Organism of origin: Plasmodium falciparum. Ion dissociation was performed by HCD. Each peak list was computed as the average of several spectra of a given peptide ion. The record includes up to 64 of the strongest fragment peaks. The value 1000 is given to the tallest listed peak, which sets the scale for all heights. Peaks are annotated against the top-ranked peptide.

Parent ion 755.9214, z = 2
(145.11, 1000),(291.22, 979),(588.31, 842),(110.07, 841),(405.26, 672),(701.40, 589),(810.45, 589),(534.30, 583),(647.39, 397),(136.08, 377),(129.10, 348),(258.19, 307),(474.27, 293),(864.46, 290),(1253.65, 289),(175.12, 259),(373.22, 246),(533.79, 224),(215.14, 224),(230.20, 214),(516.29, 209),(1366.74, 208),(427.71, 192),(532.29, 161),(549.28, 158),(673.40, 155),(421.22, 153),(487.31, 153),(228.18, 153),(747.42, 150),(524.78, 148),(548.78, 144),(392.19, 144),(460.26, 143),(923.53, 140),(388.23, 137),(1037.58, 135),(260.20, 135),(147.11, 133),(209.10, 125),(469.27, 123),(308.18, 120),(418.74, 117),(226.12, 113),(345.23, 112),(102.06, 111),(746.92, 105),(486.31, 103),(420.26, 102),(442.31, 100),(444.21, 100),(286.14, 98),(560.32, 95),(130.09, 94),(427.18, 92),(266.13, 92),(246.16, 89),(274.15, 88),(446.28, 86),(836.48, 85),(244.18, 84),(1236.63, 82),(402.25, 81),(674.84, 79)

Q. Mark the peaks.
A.
291.22,y1 +K[iTRAQ4plex]
405.26,y2 +N
534.30,y3 +E
647.39,y4 +I
810.45,y5 +Y
923.53,y6 +I
1037.58,y7 +N
1253.65,y9 +SE
258.19,b1 +[iTRAQ4plex]-I
345.23,b2 +S
474.27,b3 +E
588.31,b4 +N
701.40,b5 +I
864.46,b6 +Y
388.23,y2-NH3
516.29,y3-H2O
1236.63,y9-NH3
230.20,a1
446.28,a3
560.32,a4
673.40,a5
836.48,a6
746.92,parent-H2O++
444.21,internal SENI
102.06,imm E
136.08,imm Y
145.11,cleaved tag
747.42,parent-H2O++ isotope

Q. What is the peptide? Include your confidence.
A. [iTRAQ4plex]-ISENIYIENK[iTRAQ4plex]
Estimated probability: 0.99
Alternative assignments: nothing close

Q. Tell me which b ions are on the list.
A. b1, b2, b3, b4, b5 and b6.